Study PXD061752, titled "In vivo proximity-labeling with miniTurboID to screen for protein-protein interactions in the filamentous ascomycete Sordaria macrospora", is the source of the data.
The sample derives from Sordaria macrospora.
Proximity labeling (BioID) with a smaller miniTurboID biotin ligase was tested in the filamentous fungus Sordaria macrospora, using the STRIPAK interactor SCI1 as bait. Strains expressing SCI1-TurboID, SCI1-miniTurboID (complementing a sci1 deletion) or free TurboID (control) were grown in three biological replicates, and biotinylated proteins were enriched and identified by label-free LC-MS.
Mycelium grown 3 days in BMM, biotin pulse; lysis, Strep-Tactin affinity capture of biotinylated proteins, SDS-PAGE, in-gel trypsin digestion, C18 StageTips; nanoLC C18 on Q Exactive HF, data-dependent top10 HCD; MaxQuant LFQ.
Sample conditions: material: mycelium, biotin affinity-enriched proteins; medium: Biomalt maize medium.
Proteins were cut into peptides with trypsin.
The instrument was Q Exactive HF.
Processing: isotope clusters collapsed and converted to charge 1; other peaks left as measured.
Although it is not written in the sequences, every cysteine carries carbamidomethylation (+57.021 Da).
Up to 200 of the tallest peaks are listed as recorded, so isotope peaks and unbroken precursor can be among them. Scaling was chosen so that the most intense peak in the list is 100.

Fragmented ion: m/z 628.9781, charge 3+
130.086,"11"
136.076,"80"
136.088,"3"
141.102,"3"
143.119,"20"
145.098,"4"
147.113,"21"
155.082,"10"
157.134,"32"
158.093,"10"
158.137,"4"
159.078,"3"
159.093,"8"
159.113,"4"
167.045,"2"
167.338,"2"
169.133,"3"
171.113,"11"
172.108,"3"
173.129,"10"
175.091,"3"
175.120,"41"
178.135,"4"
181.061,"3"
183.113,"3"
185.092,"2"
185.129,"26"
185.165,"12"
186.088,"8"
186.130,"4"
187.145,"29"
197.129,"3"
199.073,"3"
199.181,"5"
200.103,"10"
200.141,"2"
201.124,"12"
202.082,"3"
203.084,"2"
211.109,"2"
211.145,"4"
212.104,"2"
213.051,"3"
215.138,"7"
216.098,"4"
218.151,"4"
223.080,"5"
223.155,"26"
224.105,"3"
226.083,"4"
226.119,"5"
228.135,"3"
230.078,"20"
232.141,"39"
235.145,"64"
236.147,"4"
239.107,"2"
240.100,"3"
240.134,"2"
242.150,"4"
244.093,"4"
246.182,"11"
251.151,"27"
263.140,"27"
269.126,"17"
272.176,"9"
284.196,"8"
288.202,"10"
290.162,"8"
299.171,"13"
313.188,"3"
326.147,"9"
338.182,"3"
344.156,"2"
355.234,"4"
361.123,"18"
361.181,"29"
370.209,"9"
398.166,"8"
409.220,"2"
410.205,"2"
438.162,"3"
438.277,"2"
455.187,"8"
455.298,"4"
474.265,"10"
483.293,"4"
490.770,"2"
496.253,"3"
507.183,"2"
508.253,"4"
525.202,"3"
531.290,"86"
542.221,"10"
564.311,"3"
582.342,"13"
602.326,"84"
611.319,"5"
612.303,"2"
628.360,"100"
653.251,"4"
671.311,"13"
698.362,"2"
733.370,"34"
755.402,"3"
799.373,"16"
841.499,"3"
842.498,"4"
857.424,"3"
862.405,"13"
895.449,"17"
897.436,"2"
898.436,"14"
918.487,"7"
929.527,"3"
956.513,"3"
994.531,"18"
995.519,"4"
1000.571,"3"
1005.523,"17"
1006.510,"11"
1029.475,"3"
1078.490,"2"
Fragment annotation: y1 175.12; y2 232.14; y3 361.18; y4 474.27; y5 531.29; y6 602.33; y7 733.37; y8 862.41; b2 185.13; b3 313.19; b4 370.21; b5 483.29; b8 755.40; y1-NH3 158.09; y3-NH3 344.16; b11-H2O 1005.52; b11-NH3 1006.51; a2 157.13; a5 455.30; int(GPG) 212.10; int(AGI) 242.15; int(PGN) 269.13; int(QGL) 299.17; int(GPGN) 326.15; int(PGNE) 398.17; a2 isotope 158.14; b2 isotope 186.13
Suggested sequence: LAQGLQSGPGNEMAGIEGR
Conf.: 99%
Modifications: none
Calculated monoisotopic mass: 1883.9160 Da
Mass error: -1.8 ppm
Intensity explained: 37%
Bond coverage: 13 of 18
From protein: Uncharacterized protein (SMACR_03939, A0A8S9A350)
Protein positions: 251-269
Species: Sordaria macrospora
Neutral mass: 1883.912 Da
Stretches of unproven order: L1-A2, Q6-G8, P9-N11